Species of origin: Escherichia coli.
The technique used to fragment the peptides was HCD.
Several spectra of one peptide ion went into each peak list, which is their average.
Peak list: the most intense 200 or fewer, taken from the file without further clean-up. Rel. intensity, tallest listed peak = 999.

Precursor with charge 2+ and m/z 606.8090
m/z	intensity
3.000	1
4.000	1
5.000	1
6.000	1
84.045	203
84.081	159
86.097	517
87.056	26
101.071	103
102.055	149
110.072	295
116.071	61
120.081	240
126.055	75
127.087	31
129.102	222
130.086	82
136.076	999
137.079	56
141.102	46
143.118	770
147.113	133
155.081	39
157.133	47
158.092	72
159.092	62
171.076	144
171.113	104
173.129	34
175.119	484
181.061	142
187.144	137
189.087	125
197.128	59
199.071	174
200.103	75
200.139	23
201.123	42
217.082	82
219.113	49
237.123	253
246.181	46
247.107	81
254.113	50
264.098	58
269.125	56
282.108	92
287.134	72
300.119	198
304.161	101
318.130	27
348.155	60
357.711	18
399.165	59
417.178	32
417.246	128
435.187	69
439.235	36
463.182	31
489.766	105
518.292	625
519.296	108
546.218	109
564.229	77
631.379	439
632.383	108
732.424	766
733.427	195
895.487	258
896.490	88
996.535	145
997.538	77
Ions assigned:
m/z 84.045: Imm-E-H2O
m/z 86.097: Imm-L/I
m/z 102.055: a1
m/z 136.076: Imm-Y
m/z 137.079: Imm-Y isotope
m/z 158.092: y1-NH3
m/z 175.119: y1
m/z 189.087: a2
m/z 199.071: b2-H2O
m/z 217.082: b2
m/z 287.134: y2-NH3
m/z 300.119: b3-H2O
m/z 304.161: y2
m/z 318.130: b3
m/z 357.711: y6-H2O^2+
m/z 417.246: y3
m/z 463.182: b4-H2O
m/z 489.766: y8-H2O^2+
m/z 518.292: y4
m/z 519.296: y4 isotope
m/z 564.229: b5-H2O
m/z 631.379: y5
m/z 632.383: y5 isotope
m/z 732.424: y6
m/z 733.427: y6 isotope
m/z 895.487: y7
m/z 896.490: y7 isotope
m/z 996.535: y8
m/z 997.538: y8 isotope
Sequence: ESTYTITIER (99%)
Formula: C52H85N13O20
Share of listed intensity explained: 60%
Cleavages seen: 8 of 9
Protein: Putative dimethyl sulfoxide reductase chain YnfE (ynfE, P77374)